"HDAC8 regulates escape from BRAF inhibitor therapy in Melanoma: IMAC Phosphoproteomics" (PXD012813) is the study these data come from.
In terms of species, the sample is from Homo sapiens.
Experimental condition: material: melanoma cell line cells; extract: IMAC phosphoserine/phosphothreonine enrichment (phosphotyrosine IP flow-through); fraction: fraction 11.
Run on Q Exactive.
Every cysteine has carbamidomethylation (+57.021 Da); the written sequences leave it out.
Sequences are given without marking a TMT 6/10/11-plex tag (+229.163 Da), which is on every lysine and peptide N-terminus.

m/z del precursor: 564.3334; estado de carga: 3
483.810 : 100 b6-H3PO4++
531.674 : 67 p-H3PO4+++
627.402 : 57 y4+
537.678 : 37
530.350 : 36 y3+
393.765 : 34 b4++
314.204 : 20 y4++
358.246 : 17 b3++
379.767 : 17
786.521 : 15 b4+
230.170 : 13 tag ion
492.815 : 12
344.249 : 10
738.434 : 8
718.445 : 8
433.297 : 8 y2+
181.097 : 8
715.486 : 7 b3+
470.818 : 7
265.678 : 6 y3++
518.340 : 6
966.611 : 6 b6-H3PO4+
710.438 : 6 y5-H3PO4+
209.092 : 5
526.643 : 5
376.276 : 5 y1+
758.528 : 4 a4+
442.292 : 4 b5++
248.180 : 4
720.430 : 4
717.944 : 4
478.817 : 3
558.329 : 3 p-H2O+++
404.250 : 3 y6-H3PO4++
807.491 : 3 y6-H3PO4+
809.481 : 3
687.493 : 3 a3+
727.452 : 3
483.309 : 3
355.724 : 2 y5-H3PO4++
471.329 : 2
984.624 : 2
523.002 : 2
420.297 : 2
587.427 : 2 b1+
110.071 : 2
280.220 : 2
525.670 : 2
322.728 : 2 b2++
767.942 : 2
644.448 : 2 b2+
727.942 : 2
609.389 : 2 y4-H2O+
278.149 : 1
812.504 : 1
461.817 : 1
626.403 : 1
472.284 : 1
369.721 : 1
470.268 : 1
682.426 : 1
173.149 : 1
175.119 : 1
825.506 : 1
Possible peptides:
  KGAAPT(ph)PPGK: 0.99
Precursor error: -0.2 ppm
Explained intensity: 71%
Backbone bonds with an ion: 9 of 9
Protein match: Treacle protein (TCOF1, Q13428)
Residues: 909-918
Neutral mass: 1689.978 Da
Order not fixed by the main ion series: none